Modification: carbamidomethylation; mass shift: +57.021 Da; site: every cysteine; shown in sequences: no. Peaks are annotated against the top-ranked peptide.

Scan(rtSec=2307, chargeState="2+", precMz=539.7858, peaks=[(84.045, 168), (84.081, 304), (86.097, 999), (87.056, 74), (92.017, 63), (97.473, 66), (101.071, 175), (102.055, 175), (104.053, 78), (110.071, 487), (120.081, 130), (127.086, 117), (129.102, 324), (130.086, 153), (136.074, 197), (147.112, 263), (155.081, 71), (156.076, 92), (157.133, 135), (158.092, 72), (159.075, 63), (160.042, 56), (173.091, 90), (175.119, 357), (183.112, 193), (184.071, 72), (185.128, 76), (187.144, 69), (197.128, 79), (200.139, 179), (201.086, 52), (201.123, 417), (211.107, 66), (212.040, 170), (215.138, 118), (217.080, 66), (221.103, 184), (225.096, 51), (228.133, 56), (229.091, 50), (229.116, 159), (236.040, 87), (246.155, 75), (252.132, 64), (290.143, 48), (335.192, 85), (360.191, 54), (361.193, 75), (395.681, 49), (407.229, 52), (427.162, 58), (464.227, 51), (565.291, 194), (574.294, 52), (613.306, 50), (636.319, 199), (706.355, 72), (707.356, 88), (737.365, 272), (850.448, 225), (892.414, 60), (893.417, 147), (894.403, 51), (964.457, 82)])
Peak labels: imm E-H2O = 84.05; imm K-NH3 = 84.08; imm L/I = 86.10; a1 = 102.06; y1-H2O = 129.10; y1-NH3 = 130.09; y1 = 147.11; a2 = 201.12; b2-H2O = 211.11; b2 = 229.12; y3 = 335.19; y6 = 636.32; y7 = 737.37; y8 = 850.45
Best candidate: EVLTATESTK
Certainty: almost certain
PTMs: none
Theoretical neutral mass: 1077.5554 Da
Mass error: +1.6 ppm
Intensity explained: 43%
Bonds covered: 5 of 9
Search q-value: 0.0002
Species: Mus musculus
Observed mass: 1077.557 Da

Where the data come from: The sample comes from Mus musculus. Sample details: genotype: wild type. Peptides were generated by digestion with trypsin. Fragmentation was carried out by HCD, with Q Exactive Plus as the instrument.